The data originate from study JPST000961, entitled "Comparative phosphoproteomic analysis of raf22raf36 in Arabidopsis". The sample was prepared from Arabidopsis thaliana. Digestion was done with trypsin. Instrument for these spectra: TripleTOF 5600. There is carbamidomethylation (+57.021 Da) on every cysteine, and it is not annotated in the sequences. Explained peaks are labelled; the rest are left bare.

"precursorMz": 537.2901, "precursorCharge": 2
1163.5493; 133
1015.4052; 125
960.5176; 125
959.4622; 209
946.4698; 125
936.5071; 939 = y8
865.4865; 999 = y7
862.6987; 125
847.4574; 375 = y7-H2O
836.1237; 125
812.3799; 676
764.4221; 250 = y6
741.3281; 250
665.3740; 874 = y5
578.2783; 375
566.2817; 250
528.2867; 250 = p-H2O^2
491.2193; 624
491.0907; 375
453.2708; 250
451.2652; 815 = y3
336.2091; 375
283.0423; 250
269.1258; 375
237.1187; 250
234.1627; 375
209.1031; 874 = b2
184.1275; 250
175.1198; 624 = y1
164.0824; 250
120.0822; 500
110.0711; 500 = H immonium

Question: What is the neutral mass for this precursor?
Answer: The value is 1072.566 Da, the product of (m/z − 1.00728) and 2.

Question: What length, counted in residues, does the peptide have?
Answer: Number of residues: 9.

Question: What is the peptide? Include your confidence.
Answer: HATVVDLYR
Confidence in the match: 0.99
Other possibilities: none in contention

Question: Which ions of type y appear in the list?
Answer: y1, y3, y5, y6, y7 and y8.

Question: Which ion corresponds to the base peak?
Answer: m/z 865.4865 corresponds to y7, i.e. the last 7 residues (TVVDLYR), charge 1+.